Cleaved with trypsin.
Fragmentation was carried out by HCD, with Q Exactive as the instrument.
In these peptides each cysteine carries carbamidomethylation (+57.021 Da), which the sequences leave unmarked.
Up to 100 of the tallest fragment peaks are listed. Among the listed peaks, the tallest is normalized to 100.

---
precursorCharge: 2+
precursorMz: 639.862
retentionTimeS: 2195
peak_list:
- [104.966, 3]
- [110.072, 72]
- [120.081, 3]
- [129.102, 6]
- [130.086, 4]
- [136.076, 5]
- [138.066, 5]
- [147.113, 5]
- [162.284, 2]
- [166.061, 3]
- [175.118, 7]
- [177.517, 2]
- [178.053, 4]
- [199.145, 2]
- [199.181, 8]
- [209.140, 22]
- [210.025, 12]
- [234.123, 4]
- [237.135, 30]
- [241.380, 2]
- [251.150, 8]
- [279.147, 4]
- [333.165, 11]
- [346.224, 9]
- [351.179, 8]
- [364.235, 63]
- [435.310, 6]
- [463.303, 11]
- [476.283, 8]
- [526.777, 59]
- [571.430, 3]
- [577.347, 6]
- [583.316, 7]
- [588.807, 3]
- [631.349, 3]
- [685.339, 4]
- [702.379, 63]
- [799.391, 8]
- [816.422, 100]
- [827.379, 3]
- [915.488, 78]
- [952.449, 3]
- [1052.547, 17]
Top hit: LLHVNPEITSR (0.99)
Mods: none
Chemical formula: C56H95N17O17
Calculated monoisotopic mass: 1277.7092 Da
Intensity explained: 86%
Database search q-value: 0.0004
Observed mass: 1277.709 Da
Peaks accounted for:
110.072: imm. H
175.118: y1
199.181: a2
209.140: HV-CO internal
237.135: HV internal
251.150: LH internal
346.224: b3-H2O
351.179: HVN internal
364.235: b3
435.310: a4
463.303: b4
476.283: y4
526.777: y9++
577.347: b5
583.316: y10++
631.349: precursor-NH3++
702.379: y6
799.391: y7-NH3
816.422: y7
915.488: y8
1052.547: y9